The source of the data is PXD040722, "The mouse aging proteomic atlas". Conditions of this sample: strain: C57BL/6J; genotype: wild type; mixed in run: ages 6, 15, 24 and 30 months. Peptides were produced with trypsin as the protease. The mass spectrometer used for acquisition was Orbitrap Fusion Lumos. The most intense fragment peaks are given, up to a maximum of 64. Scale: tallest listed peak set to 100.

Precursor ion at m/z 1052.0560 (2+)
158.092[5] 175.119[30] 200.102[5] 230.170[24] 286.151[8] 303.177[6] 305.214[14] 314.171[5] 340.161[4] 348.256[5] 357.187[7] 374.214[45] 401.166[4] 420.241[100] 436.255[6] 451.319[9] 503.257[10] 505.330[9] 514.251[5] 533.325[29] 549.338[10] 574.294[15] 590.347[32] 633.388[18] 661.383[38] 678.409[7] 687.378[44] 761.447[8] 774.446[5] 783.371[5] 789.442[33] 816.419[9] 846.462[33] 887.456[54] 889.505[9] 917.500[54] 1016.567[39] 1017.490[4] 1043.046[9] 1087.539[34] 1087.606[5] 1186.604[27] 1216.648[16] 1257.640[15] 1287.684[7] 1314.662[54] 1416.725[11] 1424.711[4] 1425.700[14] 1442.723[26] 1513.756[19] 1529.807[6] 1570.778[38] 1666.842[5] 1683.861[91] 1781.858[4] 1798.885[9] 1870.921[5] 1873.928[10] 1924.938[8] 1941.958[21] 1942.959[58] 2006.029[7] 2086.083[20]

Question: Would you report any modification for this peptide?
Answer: Yes, the peptide bears a TMTpro tag on the N-terminus.

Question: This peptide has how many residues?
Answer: 18 residues long.

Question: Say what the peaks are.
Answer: 175.12 y1+ +R, 303.18 y2+ +Q, 374.21 y3+ +A, 503.26 y4+ +E, 574.29 y5+ +A, 687.38 y6+ +L, 816.42 y7+ +E, 887.46 y8+ +A, 1087.54 y10+ +AE, 1186.60 y11+ +V, 1257.64 y12+ +A, 1314.66 y13+ +G, 1442.72 y14+ +Q, 1513.76 y15+ +A, 1570.78 y16+ +G, 1683.86 y17+ +L, 420.24 b1+ +(+304.21)-D, 533.33 b2+ +L, 590.35 b3+ +G, 661.38 b4+ +A, 789.44 b5+ +Q, 846.46 b6+ +G, 917.50 b7+ +A, 1016.57 b8+ +V, 1087.61 b9+ +A, 1216.65 b10+ +E, 1287.68 b11+ +A, 1416.73 b12+ +E, 1529.81 b13+ +L, 158.09 y1-NH3+, 286.15 y2-NH3+, 357.19 y3-NH3+, 1424.71 y14-H2O+, 1425.70 y14-NH3+, 1666.84 y17-NH3+, 505.33 a2+, 633.39 a4+, 761.45 a5+, 889.51 a7+, 1043.05 parent-H2O++, 200.10 int(AQ), 314.17 int(AEL), 401.17 int(AEAE), 305.21 tag ion

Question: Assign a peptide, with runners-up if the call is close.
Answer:
1. (+304.21)-DLGAQGAVAEAELAEAQR: 99%

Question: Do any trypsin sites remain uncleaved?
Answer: Zero.